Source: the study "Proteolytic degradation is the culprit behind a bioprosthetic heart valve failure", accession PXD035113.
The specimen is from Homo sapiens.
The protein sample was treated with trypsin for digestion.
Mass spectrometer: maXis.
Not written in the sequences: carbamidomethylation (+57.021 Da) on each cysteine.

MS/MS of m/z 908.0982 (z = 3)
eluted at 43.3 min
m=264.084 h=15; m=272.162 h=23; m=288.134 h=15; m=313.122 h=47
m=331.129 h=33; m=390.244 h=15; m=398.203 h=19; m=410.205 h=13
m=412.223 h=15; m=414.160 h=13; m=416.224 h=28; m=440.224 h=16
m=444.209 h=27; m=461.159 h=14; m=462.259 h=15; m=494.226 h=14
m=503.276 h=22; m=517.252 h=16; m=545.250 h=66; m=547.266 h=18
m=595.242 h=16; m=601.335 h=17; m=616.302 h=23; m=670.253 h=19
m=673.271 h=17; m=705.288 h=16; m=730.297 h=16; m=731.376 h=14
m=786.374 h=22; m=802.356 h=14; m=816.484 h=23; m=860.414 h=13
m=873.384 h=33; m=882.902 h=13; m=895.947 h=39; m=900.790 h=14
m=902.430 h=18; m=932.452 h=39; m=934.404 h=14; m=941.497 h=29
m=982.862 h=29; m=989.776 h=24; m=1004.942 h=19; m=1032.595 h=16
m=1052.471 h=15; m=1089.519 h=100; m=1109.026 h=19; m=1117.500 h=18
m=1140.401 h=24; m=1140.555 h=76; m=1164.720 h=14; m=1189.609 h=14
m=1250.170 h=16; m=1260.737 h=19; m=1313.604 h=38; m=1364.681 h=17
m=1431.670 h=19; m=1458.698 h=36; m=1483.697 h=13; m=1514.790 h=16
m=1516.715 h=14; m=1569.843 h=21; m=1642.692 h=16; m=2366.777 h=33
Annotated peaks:
internal GIT 272.162
b4 331.129
b5 444.209
internal GGCW 461.159
b6 545.250
b7 705.288
y15^2 895.947
prec-NH3^3 902.430
y8 941.497
y19^2 1089.519
Possible peptides:
1. DASGITCGGIYIGGCWILTAAHCLR [probable, 90%]
Monoisotopic mass: 2721.2825 Da; Cleavages seen: 6 of 24; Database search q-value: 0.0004; Protein match: Complement factor I (CFI, P05156); Position in protein: 359-383; Residues the ladder does not order: D1-G4, G8-I10, Y11-I17, L18-R25